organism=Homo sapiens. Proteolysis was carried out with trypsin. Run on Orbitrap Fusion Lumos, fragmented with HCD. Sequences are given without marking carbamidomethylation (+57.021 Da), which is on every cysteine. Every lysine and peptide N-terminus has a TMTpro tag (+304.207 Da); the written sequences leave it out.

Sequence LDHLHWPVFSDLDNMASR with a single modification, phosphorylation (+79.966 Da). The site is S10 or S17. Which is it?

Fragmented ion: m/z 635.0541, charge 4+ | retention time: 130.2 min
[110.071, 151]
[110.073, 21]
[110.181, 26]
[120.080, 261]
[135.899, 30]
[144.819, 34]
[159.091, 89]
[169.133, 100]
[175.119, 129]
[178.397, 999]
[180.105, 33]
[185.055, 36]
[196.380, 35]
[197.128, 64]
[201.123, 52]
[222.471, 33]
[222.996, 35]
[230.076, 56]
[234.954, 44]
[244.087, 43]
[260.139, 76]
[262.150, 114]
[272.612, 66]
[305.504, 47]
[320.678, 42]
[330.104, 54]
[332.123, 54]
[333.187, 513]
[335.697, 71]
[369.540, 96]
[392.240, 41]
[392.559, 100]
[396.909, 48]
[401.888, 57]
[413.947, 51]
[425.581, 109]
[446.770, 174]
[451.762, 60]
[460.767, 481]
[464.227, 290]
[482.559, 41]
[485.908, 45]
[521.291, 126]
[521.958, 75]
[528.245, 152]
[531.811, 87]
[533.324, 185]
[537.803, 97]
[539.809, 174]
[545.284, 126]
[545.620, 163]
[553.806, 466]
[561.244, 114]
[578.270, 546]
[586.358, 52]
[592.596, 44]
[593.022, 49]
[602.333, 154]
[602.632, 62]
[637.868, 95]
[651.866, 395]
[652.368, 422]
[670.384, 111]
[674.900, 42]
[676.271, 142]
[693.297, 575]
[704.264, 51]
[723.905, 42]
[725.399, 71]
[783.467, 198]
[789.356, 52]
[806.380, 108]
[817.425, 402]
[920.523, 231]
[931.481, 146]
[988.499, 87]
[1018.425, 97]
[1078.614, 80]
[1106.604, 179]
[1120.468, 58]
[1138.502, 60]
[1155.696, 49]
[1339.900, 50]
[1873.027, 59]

The modification is assigned to S10: LDHLHWPVFS(ph)DLDNMASR. A modification at S10 accounts for y(3) at 333.187, y(5) at 578.270 and y(6) at 693.297, whereas one at S17 does not.

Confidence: 99%
Fragment annotation:
- 175.12: y(1)
- 262.15: y(2)
- 333.19: y(3)
- 464.23: y(4)
- 578.27: y(5)
- 693.30: y(6)
- 806.38: y(7)
- 533.32: b(2)
- 670.38: b(3)
- 335.70: b(3)^2+
- 783.47: b(4)
- 392.24: b(4)^2+
- 920.52: b(5)
- 460.77: b(5)^2+
- 1106.60: b(6)
- 553.81: b(6)^2+
- 369.54: b(6)^3+
- 602.33: b(7)^2+
- 401.89: b(7)^3+
- 651.87: b(8)^2+
- 725.40: b(9)^2+
- 561.24: y(5)-NH3
- 676.27: y(6)-NH3
- 789.36: y(7)-NH3
- 652.37: b(3)-H2O
- 451.76: b(5)-H2O^2+
- 817.43: b(11)-H3PO4^2+
- 931.48: b(13)-H3PO4^2+
- 988.50: b(14)-H3PO4^2+
- 1078.61: a(6)
- 169.13: PV-CO internal
- 197.13: PV internal
- 230.08: DN internal
- 110.07: Imm-H
- 120.08: Imm-F
- 159.09: Imm-W